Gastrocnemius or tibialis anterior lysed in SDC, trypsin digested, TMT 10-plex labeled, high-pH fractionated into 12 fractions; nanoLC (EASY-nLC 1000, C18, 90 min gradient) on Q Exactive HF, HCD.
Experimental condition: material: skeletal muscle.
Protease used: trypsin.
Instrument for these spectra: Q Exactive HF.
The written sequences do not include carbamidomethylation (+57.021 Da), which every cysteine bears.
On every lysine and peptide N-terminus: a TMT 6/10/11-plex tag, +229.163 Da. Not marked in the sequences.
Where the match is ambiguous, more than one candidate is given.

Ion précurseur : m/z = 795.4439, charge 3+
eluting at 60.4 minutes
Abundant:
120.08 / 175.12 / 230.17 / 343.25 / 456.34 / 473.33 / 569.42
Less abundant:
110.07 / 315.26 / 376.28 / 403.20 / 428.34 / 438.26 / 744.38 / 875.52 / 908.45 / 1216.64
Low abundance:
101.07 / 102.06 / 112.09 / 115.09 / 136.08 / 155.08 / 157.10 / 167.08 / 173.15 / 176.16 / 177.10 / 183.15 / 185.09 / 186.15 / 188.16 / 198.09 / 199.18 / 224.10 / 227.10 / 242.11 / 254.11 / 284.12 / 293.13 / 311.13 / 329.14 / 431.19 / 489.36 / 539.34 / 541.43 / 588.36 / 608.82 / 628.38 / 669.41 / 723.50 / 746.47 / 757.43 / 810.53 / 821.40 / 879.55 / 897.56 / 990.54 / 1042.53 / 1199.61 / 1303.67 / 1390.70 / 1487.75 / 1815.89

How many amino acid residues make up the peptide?
The peptide is 18 residues long.

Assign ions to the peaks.
175.12 y1 +R | 746.47 y4 +VKD | 875.52 y5 +E | 438.26 y5++ | 990.54 y6 +D | 1216.64 y8 +PE | 608.82 y8++ | 1303.67 y9 +S | 1390.70 y10 +S | 1487.75 y11 +P | 744.38 y11++ | 1815.89 y15 | 908.45 y15++ | 343.25 b1 +L | 456.34 b2 +L | 569.42 b3 +L | 723.50 b5 +PG | 810.53 b6 +S | 897.56 b7 +S | 1199.61 y8-NH3 | 879.55 b7-H2O | 315.26 a1 | 428.34 a2 | 541.43 a3 | 155.08 int. PG | 157.10 int. SP-CO | 167.08 int. SP-H2O | 185.09 int. SP | 224.10 int. PGS-H2O | 227.10 int. PE | 242.11 int. PGS | 329.14 int. PGSS | 102.06 Imm-E | 112.09 Imm-R-NH3 | 230.17 intact tag

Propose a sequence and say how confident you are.
LLLPGSSPSSPEDEVKDR
Match probability: 99%
Alternatives: none close

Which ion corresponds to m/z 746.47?
The signal at m/z 746.47 corresponds to y4, namely the last 4 residues (VKDR), charge 1+.

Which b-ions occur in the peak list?
b1, b2, b3, b5, b6 and b7.

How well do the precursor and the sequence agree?
Taking 795.4406 as the calculated m/z, the error equals +4.1 ppm.

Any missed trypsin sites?
Missed cleavages: 1; C-terminal to K16.